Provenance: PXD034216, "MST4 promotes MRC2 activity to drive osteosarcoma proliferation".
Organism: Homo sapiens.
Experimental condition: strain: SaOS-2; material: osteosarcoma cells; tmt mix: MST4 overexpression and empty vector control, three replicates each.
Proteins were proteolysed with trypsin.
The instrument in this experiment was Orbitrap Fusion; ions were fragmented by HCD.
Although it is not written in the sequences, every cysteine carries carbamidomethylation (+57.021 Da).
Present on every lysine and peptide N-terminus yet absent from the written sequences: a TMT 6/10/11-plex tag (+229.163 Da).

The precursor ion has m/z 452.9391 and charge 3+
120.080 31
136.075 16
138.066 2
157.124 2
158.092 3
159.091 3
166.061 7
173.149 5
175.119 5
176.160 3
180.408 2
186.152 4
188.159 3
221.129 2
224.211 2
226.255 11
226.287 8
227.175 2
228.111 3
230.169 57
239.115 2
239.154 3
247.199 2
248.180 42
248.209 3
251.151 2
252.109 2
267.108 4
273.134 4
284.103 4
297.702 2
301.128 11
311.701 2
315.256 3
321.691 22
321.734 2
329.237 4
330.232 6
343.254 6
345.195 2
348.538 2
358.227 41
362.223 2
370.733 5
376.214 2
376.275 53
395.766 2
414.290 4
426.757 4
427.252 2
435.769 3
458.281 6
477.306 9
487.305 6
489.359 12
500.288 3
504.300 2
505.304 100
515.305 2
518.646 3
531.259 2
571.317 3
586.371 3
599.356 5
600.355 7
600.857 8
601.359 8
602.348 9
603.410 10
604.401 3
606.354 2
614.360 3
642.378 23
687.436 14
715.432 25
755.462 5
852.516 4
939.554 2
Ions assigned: y1 +K (376.275) | y3 +HE (642.378) | y3²⁺ (321.691) | y4 +L (755.462) | y5 +P (852.516) | y6²⁺ +F (500.288) | b1 +Q (358.227) | b2 +F (505.304) | b3 +P (602.348) | b4 +L (715.432) | b5²⁺ +H (426.757) | y2-H2O (487.305) | a1 (330.232) | a2 (477.306) | a4 (687.436) | int HE-CO (239.115) | int LH (251.151) | int HE (267.108) | immonium F (120.080) | whole tag (230.169)
Shortlist: {"QFPLHEK": "99%"}
Mods: only the fixed ones; Molecular formula: C58[13C]8H103N13[15N]2O15; Theoretical neutral mass: 1355.7967 Da; Mass error: -0.9 ppm; Bond coverage: 6 of 6; Protein: Midasin (MDN1, Q9NU22); Protein's organism: Homo sapiens; Observed mass: 1355.795 Da; Order not fixed by the main ion series: none